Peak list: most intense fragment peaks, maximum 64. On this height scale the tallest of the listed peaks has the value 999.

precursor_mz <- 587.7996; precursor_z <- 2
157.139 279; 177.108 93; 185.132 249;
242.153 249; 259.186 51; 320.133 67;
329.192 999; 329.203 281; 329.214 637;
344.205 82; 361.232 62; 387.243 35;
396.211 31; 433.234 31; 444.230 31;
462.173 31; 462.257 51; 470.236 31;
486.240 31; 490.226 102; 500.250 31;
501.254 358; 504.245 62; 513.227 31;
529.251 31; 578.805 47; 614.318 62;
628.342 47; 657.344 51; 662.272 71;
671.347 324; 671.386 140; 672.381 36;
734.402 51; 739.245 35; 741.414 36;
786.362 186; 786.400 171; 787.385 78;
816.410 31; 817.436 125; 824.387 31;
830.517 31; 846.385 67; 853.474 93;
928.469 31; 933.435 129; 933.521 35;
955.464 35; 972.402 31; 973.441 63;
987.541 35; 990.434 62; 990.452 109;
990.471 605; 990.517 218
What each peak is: 329.192 y3 +PGR, 444.230 y4 +D, 501.254 y5 +G, 614.318 y6 +L, 671.347 y7 +G, 786.362 y8 +D, 933.435 y9 +F, 990.471 y10 +G, 185.132 b2 +AI, 242.153 b3 +G, 504.245 b5 +FD, 846.385 b9, 973.441 y10-NH3, 486.240 b5-H2O, 157.139 a2, 578.805 prec-H2O²⁺
Candidate: AIGFDGLGDPGR (99%)
Calculated mass: 1173.5778 Da
Error: +5.8 ppm
Cleavages seen: 8 of 11
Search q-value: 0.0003
Precursor neutral mass: 1173.585 Da
Order not fixed by the main ion series: A1-I2, P10-R12

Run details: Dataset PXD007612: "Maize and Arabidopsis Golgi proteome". Species in the dataset: Arabidopsis thaliana and Zea mays. Sucrose-gradient flotation centrifugation of membranes, optional free-flow electrophoresis fractionation, acetone precipitation, overnight trypsin digestion; nanoLC on C18 ChromXP trap and analytical columns (120 min) coupled to a TripleTOF 5600 plus. Protein cleavage by trypsin. Instrument = TripleTOF 5600.